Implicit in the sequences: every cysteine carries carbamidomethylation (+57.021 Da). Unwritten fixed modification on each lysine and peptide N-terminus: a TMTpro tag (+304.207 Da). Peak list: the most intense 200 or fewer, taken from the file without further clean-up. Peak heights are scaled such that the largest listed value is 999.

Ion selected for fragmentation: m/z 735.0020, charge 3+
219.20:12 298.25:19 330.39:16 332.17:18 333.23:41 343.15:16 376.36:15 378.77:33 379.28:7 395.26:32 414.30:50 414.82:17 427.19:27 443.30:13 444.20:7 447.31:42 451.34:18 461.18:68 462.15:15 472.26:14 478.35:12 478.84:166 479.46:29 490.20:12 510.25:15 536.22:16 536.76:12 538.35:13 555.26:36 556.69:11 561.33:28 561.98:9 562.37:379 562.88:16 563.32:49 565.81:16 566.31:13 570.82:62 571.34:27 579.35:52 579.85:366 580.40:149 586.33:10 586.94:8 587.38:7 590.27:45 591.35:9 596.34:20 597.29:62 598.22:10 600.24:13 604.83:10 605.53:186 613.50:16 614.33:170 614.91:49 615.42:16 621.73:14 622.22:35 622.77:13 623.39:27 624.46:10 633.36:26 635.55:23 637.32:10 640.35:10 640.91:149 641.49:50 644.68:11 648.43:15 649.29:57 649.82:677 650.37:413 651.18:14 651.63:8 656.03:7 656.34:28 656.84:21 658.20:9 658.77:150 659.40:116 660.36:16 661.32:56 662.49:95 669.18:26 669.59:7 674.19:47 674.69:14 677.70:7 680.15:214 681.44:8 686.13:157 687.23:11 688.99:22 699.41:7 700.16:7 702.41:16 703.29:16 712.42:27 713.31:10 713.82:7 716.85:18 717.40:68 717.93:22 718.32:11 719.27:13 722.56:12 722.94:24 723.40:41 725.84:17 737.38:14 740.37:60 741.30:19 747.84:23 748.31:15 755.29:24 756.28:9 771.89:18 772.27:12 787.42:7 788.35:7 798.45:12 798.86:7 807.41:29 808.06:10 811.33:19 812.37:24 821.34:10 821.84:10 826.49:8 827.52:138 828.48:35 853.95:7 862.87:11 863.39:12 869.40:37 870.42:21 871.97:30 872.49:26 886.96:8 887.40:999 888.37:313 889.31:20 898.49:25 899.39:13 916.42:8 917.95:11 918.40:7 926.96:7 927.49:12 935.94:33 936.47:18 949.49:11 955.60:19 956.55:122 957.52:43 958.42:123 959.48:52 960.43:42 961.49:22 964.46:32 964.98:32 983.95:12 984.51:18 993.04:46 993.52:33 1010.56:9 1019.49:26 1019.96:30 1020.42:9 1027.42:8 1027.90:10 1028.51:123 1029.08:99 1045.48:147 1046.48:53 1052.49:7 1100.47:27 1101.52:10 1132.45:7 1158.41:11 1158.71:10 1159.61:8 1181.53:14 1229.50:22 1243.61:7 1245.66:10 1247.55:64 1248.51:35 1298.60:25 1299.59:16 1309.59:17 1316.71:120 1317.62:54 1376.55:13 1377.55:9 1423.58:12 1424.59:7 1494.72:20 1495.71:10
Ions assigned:
333.23 y4
461.18 y5
590.27 y6
661.32 y7
887.40 y9
958.42 y10
1045.48 y11
1247.55 y13
447.31 b2
562.37 b3
659.40 b4
827.52 b6
956.55 b7
478.84 b7^2
579.85 b9^2
1316.71 b11
658.77 b11^2
807.41 b14^2
871.97 b15^2
935.94 b16^2
964.46 b17^2
993.04 b18^2
1028.51 b19^2
869.40 y9-H2O
1229.50 y13-H2O
614.33 b10-H2O^2
1298.60 b11-H2O
649.82 b11-H2O^2
462.15 y5 isotope
591.35 y6 isotope
660.36 b4 isotope
828.48 b6 isotope
888.37 y9 isotope
957.52 b7 isotope
959.48 y10 isotope
1046.48 y11 isotope
1248.51 y13 isotope
1299.59 b11-H2O isotope
1317.62 b11 isotope
Top hit: AADPPAEN(+0.98)SSAPEAEQGGAE
Est. probability: 90%
Modified residues: deamidation on N8
Formula: C84[13C]7H140N22[15N]2O39
Precursor mass error: -2.0 ppm
Protein: Y-box-binding protein 1 (YBX1, P67809)
Location: 305-324
Organism: Homo sapiens

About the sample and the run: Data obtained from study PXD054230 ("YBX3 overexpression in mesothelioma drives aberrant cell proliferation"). The sample originates from Homo sapiens. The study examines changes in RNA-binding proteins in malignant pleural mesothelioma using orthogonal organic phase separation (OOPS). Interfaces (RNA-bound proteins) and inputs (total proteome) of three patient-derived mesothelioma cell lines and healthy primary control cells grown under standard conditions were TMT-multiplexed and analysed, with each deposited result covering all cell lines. Recorded for this sample: material: cultured cells; extract: OOPS interface (RNA-bound proteins); mixed conditions: mesothelioma patient-derived cell lines 7T, 8T, 13T and healthy primary control cells. The digestion used trypsin. Peptides were fragmented with CID and the spectra were recorded on Orbitrap Fusion Lumos. MS2 resolution: low (0.5 m/z tolerance).